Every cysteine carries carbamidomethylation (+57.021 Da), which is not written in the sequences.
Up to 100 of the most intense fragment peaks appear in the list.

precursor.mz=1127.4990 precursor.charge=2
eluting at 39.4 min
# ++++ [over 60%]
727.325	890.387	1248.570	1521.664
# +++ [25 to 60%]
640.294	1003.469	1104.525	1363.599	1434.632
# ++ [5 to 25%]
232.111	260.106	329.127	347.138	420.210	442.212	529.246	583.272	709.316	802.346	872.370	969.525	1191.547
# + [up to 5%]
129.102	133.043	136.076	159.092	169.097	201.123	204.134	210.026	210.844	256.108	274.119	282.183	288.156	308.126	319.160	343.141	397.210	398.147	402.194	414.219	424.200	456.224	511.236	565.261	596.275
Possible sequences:
1. CVSLSWSADGSTLYSGYTDGK [99%]
Modifications: only the fixed ones; Molecular formula: C97H144N24O36S; Monoisotopic mass: 2252.9896 Da; Mass error: -2.7 ppm; Explained intensity: 96%; Backbone bonds with an ion: 16 of 20; Peptide ends: one end was not made by the enzyme
Fragment matches: 129.102 is y1-H2O | 133.043 is a1 | 136.076 is imm Y | 159.092 is imm W | 201.123 is int(SL) | 204.134 is y2 | 232.111 is a2 | 256.108 is int(SW-H2O) | 260.106 is b2 | 274.119 is int(SW) | 288.156 is int(SLS) | 308.126 is int(YSG) | 319.160 is y3 | 329.127 is b3-H2O | 347.138 is b3 | 402.194 is y4-H2O | 420.210 is y4 | 442.212 is b4-H2O | 529.246 is b5-H2O | 565.261 is y5-H2O | 583.272 is y5 | 596.275 is y11^2+ | 640.294 is y6 | 709.316 is y7-H2O | 727.325 is y7 | 802.346 is b7-H2O | 872.370 is y8-H2O | 890.387 is y8 | 1003.469 is y9 | 1104.525 is y10 | 1191.547 is y11 | 1248.570 is y12 | 1363.599 is y13 | 1434.632 is y14 | 1521.664 is y15

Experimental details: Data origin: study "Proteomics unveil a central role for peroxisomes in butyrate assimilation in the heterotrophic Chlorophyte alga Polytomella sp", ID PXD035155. Taxonomy: Polytomella sp. SAG 198.80. The sample: strain: SAG 198.80; material: cells; medium: HBP medium with butyrate (1 gC/L); time: exponential growth phase. Proteolysis: trypsin. Source instrument: Q Exactive HF.